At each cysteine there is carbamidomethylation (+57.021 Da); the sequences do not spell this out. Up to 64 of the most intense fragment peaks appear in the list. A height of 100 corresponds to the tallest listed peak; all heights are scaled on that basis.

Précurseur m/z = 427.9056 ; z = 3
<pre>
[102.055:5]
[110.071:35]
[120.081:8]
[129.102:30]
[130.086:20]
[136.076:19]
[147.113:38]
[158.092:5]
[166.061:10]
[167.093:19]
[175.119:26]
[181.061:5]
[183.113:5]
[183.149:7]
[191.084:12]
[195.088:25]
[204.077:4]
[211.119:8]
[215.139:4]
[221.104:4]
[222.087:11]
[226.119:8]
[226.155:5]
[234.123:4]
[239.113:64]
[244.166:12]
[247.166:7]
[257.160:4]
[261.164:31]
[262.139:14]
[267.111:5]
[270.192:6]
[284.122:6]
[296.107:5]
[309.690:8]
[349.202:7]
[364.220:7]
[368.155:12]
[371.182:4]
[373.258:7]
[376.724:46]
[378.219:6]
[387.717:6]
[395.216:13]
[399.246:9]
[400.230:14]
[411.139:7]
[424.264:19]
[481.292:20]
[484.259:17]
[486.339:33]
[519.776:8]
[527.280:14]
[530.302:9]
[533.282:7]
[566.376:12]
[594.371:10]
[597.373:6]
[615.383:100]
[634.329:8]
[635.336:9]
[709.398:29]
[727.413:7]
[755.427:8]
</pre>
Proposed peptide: GRPIPPHPDAPK
Posterior probability: 99%
Modifications: none
Precursor mass error: -3.1 ppm
Matched intensity: 27%
Backbone bonds with an ion: 7 of 11
Peak assignments:
m/z 110.071: immonium H
m/z 129.102: y1-H2O
m/z 130.086: y1-NH3
m/z 147.113: y1
m/z 226.155: y2-H2O
m/z 244.166: y2
m/z 261.164: b5^2
m/z 284.122: int. PDA
m/z 309.690: b6^2
m/z 378.219: b7^2
m/z 424.264: b4
m/z 484.259: b9^2
m/z 519.776: b10^2
m/z 527.280: y5
m/z 755.427: b7

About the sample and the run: The digest was prepared with trypsin. Fragmentation by HCD.